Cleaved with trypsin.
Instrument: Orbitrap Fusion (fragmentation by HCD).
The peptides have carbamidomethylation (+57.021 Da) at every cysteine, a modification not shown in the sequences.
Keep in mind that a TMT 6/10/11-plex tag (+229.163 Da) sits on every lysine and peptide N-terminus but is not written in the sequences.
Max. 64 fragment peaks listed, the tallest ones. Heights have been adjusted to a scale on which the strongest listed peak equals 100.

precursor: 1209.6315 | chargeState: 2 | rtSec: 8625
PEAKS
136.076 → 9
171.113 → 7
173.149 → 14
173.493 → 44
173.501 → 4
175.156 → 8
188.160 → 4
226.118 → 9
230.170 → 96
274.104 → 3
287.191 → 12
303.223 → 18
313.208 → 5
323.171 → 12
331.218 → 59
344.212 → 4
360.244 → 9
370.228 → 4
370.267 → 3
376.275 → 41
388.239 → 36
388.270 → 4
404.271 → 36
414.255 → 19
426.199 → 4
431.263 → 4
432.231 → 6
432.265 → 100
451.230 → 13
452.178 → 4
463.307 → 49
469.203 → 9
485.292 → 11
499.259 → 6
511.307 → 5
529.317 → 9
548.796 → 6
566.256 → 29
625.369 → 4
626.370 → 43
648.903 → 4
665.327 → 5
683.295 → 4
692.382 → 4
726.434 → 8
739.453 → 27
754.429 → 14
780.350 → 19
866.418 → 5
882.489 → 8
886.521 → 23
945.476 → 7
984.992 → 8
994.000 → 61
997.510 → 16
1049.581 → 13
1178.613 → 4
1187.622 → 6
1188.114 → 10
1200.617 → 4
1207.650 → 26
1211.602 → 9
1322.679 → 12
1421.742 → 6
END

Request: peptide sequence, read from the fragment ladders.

The precursor, m/z 1209.6315 with charge state 2+, has neutral mass 2417.248 Da.

Series: y; read from: C-terminus; start: water plus a proton (19.018):
y1 376.275: +357.257 = K(+229.16)
y2 463.307: +87.032 = S
y4 739.453: +276.146 = a gap that could be L/I + Y
y5 886.521: +147.068 = F
y6 1049.581: +163.060 = Y
y8 1207.650: +158.069 = a gap that could be A + S, or G + T
y9 1322.679: +115.029 = D
y10 1421.742: +99.063 = V
Going from the last y ion to the whole peptide (MH+): 996.51 = a gap, not read here

Reading the b ions from the N-terminus, with a proton (1.007) as the start:
b1 331.218: +330.211 = T with the terminal +229.16
b2 432.265: +101.047 = T
b3 529.317: +97.052 = P
b4 626.370: +97.053 = P
b5 754.429: +128.059 = Q
b6 882.489: +128.060 = Q
b7 997.510: +115.021 = D
b9 1211.602: +214.092 = a gap that could be D + V

What the steps support is TTPPQQDVD<gap 158.069>YF<gap 276.146>SK; they leave the rest open.

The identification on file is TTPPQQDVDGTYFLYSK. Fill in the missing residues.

158.069 = GT (calculated 158.069)
276.146 = LY (calculated 276.147)
Peptide mass: 2417.252 Da (calculated).

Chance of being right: 0.99
Marked peaks:
376.275  y1
463.307  y2
739.453  y4
886.521  y5
1049.581  y6
1207.650  y8
1322.679  y9
1421.742  y10
945.476  y14++
994.000  y15++
331.218  b1
432.265  b2
529.317  b3
626.370  b4
754.429  b5
882.489  b6
997.510  b7
1211.602  b9
984.992  y15-H2O++
414.255  b2-H2O
511.307  b3-H2O
303.223  a1
404.271  a2
726.434  a5
1200.617  precursor-H2O++
226.118  internal PQ
274.104  internal DGT
323.171  internal PPQ
451.230  internal PPQQ
469.203  internal PQQD
566.256  internal PPQQD
665.327  internal PPQQDV
683.295  internal PQQDVD
136.076  imm. Y
230.170  cleaved tag